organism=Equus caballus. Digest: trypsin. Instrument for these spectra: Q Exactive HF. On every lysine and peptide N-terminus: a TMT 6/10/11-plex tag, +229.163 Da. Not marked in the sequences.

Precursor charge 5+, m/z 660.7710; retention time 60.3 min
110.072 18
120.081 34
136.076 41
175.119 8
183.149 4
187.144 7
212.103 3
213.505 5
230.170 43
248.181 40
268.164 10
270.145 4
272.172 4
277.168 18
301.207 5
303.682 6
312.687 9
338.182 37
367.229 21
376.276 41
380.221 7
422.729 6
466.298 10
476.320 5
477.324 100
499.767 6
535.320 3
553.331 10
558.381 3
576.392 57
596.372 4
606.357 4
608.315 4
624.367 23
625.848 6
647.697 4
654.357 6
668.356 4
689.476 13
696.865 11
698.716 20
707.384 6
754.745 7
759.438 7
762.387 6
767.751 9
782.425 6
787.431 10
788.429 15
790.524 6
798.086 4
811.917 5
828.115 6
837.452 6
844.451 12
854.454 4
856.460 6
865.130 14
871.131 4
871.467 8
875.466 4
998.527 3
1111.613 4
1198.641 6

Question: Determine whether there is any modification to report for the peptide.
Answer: None.

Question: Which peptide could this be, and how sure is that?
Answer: HVSAYGPGLSHGMVNKPATFTIVTK
Estimated probability: 99%

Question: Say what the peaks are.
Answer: y_1 at 376.276, y_2 at 477.324, y_3 at 576.392, y_4 at 689.476, y_5 at 790.524, b_1 at 367.229, b_2 at 466.298, b_3 at 553.331, b_3++ at 277.168, b_4 at 624.367, b_4++ at 312.687, b_5 at 787.431, b_6 at 844.451, b_6++ at 422.729, b_8 at 998.527, b_8++ at 499.767, b_9 at 1111.613, b_10 at 1198.641, b_11++ at 668.356, b_12++ at 696.865, b_13++ at 762.387, b_14++ at 811.917, b_16+++ at 698.716, b_18+++ at 754.745, b_19+++ at 788.429, b_20+++ at 837.452, b_21+++ at 871.131, y_3-H2O at 558.381, b_3-H2O at 535.320, b_3-H2O++ at 268.164, b_4-H2O at 606.357, b_4-H2O++ at 303.682, a_4 at 596.372, a_5 at 759.438, int(GPG) at 212.103, int(PAT) at 270.145, int(LSH) at 338.182, H immonium at 110.072, F immonium at 120.081, Y immonium at 136.076, tag ion at 230.170, b_21+++ M+1 at 871.467

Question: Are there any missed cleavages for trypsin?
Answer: It has none.